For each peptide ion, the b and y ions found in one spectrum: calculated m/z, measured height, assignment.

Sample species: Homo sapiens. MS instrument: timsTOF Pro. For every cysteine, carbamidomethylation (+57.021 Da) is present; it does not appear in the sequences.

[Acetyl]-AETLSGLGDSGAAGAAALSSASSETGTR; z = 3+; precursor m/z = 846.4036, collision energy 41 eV
243.098 100 b2
333.188 92 y3
344.145 55 b3
434.236 74 y4
457.229 48 b4
491.725 62 y10^2+
544.261 37 b5
548.267 26 y11^2+
601.283 56 b6
650.310 74 y6
714.367 74 b7
737.342 53 y7
808.380 70 y8
895.412 56 y9
912.422 65 y21^2+
982.444 54 y10
1040.991 70 y24^2+
1095.528 51 y11
1097.533 41 y25^2+
1166.565 38 y12
1237.602 22 y13
1365.661 20 y15
1507.735 39 y17

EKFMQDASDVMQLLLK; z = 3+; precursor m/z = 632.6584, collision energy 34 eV
260.197 68 y2
486.365 65 y4
614.424 48 y5
745.464 50 y6
779.339 95 b6
844.532 31 y7
850.376 41 b7
959.559 41 y8
1046.591 56 y9
1052.435 100 b9
1232.656 76 y11

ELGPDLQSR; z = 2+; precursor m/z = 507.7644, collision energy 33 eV
262.151 65 y2
390.210 85 y3
503.294 63 y4
618.321 57 y5
715.373 100 y6
772.395 35 y7

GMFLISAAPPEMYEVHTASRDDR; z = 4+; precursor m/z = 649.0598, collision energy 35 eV
290.146 100 y2
336.138 76 b3
449.222 62 b4
740.336 38 y12^2+
804.857 79 y13^2+
853.384 84 y14^2+
901.910 82 y15^2+
937.429 83 y16^2+
937.944 28 b17^2+
973.463 58 b18^2+
1016.979 38 b19^2+
1073.005 52 y19^2+
1185.561 63 y10

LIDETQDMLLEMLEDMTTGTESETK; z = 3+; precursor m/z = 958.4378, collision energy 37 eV
464.235 45 y4
593.278 29 y5
694.325 33 y6
700.351 43 b6
721.322 100 y13^2+
751.347 58 y7
852.395 7 y8
946.419 66 b8
953.442 77 y9
1059.503 16 b9
1172.587 36 b10
1199.510 47 y11
1301.629 63 b11
1324.069 68 y23^2+
1432.670 35 b12
1545.754 15 b13

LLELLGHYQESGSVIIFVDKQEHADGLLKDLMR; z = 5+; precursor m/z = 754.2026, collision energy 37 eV
419.243 81 y3
469.302 82 b4
473.281 86 y8^2+
534.270 68 y4
662.365 41 y5
699.364 89 y12^2+
763.393 91 y13^2+
775.449 81 y6
776.466 59 b7
827.441 82 y14^2+
884.954 97 y15^2+
888.534 8 y7
1008.023 79 y17^2+
1064.565 54 y18^2+
1121.107 81 y19^2+
1121.609 100 b20^2+
1131.619 64 y10
1397.721 54 y12

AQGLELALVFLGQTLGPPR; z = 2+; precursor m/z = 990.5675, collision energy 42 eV
369.224 44 y3
426.246 60 y4
539.330 71 y5
612.335 65 b6
683.372 43 b7
796.456 19 b8
825.458 26 y8
895.525 42 b9
1042.593 30 b10
1085.610 40 y10
1184.679 100 y11

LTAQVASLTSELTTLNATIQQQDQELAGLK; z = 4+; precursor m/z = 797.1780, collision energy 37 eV
388.255 61 y4
414.235 29 b4
501.340 37 y5
513.303 62 b5
584.340 34 b6
629.325 11 y11^2+
671.372 33 b7
784.456 88 b8
828.931 59 y15^2+
873.468 93 y8
885.473 66 y16^2+
885.504 10 b9
935.997 100 y17^2+
986.521 50 y18^2+
1001.526 25 y9
1129.585 57 y10
1370.727 34 y12
1471.775 46 y13

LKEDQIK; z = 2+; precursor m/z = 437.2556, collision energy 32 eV
242.186 94 b2
371.229 72 b3
486.256 100 b4
503.282 58 y4
614.314 58 b5
632.325 42 y5
760.420 26 y6

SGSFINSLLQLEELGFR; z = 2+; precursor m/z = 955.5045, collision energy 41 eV
322.187 100 y2
379.209 83 y3
492.245 47 b5
621.336 38 y5
693.320 47 b7
750.378 41 y6
806.404 46 b8
863.462 61 y7
919.488 83 b9
991.521 44 y8
1104.605 35 y9
1217.689 28 y10
1304.721 8 y11
1418.764 45 y12

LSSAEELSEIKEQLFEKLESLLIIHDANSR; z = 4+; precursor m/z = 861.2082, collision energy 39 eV
562.258 49 y5
617.278 62 b6
699.317 62 y6
812.401 30 y7
869.478 100 y15^2+
925.485 20 y8
1038.569 33 y9
1128.105 47 y19^2+
1146.086 57 b20^2+
1202.628 61 b21^2+
1259.170 6 b22^2+
1444.717 30 b13